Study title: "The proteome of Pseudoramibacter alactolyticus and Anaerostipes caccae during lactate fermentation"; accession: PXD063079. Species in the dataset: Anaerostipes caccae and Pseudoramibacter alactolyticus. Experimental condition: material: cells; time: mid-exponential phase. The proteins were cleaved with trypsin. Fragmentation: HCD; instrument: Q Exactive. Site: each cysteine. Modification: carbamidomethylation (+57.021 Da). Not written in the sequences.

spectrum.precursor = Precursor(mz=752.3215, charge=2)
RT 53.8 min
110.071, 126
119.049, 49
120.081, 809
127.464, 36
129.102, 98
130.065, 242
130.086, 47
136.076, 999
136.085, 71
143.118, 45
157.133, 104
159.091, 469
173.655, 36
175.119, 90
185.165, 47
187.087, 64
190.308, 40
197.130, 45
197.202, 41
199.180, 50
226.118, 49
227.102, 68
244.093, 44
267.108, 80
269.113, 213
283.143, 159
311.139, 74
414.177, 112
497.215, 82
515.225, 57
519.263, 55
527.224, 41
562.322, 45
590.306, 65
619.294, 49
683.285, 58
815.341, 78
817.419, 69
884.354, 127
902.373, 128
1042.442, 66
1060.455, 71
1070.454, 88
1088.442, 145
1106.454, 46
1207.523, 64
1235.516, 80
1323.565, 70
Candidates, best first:
  EHFTWNSWFYS (prob. 0.99)
PTMs: none
Chemical formula: C74H86N16O19
Backbone bonds with an ion: 7 of 10
Protein: Butyryl-CoA:acetate CoA-transferase (HMP0721_2252, E6MJR7)
Position in protein: 74-84
Fragment matches: 269.113: y2 | 267.108: b2 | 414.177: b3 | 515.225: b4 | 815.341: b6 | 902.373: b7 | 1088.442: b8 | 1235.516: b9 | 497.215: b4-H2O | 683.285: b5-H2O | 884.354: b7-H2O | 1070.454: b8-H2O | 1060.455: a8 | 1207.523: a9 | 283.143: internal FY-CO | 311.139: internal FY | 110.071: immonium H | 120.081: immonium F | 136.076: immonium Y | 159.091: immonium W